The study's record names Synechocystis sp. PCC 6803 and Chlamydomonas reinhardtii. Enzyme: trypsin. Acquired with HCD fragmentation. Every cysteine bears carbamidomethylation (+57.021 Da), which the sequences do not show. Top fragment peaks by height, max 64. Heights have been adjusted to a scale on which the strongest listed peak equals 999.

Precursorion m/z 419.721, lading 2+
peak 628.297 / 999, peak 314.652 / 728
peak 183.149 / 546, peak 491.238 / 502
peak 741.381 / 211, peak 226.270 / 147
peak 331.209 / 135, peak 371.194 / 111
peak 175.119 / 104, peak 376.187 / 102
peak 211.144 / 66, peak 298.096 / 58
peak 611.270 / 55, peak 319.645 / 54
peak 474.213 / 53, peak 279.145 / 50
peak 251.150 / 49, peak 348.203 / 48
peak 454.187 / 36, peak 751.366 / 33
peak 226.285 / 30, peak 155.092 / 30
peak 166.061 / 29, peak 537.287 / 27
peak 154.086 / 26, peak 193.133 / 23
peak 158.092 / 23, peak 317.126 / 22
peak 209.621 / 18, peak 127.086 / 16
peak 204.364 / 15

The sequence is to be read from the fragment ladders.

The 2+ precursor ion, m/z 419.721, has neutral mass 837.427 Da.

Start at 19.018 (water plus a proton) and follow the y series from the C-terminus:
y1 175.119: +156.101 = R
y? 331.209: +156.090 = maybe R, or G + V; order not shown
y? 491.238: +160.029 = C(+57.02)
y? 628.297: +137.059 = H
y? 741.381: +113.084 = L/I
MH+ exceeds the last y ion by 97.05, corresponding to P

b series, N-terminal residue first, counted from a proton (1.007):
b2 211.144: +210.137 = maybe L/I + P; order not shown
b3 348.203: +137.059 = H

So far the sequence reads PLHC(156.090 Da)R, with masses in place of the unread parts. Mass does not tell L from I, so L stands for either.

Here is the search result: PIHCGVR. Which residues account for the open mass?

156.090: GV, 156.090 by calculation
Whole peptide: calculated 837.428 Da, measured 837.427.

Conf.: 99%
Fragment matches: y5 628.297; y5(2+) 314.652; a2 183.149; y4 491.238; y6 741.381; y3 331.209; y6(2+) 371.194; y1 175.119; b2 211.144; internal HC 298.096; y5-NH3 611.270; y4-NH3 474.213; internal IH 251.150; b3 348.203; internal HCGV 454.187; b2-H2O 193.133; y1-NH3 158.092; internal CGV 317.126